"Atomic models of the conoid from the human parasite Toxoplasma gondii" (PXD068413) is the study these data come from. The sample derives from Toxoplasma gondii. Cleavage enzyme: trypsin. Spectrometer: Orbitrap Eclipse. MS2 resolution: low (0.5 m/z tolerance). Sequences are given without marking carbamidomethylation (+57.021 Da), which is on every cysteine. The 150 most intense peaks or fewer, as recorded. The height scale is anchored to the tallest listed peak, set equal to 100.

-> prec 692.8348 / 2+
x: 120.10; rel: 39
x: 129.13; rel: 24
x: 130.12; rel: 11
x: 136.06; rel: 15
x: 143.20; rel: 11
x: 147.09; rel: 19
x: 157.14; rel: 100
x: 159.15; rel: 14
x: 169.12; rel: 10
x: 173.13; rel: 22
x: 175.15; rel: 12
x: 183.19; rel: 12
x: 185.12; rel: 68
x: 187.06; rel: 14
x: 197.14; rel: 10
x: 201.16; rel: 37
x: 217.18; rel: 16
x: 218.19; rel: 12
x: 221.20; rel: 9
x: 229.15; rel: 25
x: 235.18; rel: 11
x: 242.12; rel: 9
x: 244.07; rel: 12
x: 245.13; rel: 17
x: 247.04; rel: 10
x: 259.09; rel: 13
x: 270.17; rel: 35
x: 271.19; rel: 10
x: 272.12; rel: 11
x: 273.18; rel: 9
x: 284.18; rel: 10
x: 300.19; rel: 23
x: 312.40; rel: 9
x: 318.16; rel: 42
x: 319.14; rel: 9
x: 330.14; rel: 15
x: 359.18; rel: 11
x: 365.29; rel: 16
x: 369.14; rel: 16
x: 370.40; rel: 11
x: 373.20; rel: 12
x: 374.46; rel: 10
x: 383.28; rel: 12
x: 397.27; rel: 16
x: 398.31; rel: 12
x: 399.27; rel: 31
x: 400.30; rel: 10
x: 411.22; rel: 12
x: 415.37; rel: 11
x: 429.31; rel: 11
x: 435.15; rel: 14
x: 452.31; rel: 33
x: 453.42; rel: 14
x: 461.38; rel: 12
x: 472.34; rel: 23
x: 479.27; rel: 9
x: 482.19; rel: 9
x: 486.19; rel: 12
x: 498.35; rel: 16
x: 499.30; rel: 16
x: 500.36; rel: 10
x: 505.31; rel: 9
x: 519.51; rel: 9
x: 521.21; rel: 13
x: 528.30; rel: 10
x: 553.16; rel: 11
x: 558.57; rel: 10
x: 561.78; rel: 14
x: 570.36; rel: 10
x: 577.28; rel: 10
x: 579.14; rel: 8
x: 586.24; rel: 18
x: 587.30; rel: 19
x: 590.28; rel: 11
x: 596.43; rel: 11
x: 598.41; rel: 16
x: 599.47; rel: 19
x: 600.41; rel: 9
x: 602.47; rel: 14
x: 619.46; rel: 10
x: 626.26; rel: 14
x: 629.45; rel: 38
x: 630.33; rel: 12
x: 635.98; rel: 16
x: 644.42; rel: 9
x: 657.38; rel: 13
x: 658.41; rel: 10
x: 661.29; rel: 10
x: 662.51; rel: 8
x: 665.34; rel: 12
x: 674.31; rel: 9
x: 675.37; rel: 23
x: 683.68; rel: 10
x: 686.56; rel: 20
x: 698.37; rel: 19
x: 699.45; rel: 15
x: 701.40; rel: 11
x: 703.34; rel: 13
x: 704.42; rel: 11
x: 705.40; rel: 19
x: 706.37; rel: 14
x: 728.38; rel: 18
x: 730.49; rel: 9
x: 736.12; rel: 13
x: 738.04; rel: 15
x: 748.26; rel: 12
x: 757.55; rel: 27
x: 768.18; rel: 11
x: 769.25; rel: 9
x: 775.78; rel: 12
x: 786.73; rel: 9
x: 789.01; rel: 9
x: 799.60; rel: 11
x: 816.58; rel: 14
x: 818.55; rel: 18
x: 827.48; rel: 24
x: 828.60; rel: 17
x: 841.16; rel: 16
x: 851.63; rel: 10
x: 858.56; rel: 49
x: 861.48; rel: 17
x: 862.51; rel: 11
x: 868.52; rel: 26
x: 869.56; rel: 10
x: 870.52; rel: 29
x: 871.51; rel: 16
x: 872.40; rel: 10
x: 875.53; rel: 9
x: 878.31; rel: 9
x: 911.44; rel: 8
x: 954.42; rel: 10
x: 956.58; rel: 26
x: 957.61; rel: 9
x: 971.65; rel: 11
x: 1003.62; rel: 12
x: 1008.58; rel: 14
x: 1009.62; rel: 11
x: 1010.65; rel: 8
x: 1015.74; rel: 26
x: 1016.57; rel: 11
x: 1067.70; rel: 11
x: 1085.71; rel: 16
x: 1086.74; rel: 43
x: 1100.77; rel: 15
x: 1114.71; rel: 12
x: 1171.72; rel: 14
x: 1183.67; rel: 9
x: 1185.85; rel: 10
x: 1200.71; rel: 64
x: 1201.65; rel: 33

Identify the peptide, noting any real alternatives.
ALDEEEVFSFAK (very high)

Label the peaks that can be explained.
{"147.09": "y(1)", "218.19": "y(2)", "365.29": "y(3)", "452.31": "y(4)", "698.37": "y(6)", "827.48": "y(7)", "956.58": "y(8)", "1200.71": "y(10)", "185.12": "b(2)", "300.19": "b(3)", "429.31": "b(4)", "129.13": "y(1)-H2O", "201.16": "y(2)-NH3", "411.22": "b(4)-H2O", "157.14": "a(2)", "272.12": "a(3)", "120.10": "Imm-F", "453.42": "y(4) M+1", "957.61": "y(8) M+1", "1201.65": "y(10) M+1"}

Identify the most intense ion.
Ion: a(2). m/z: 157.14. Corresponds to the first 2 residues (AL), charge 1+, minus CO.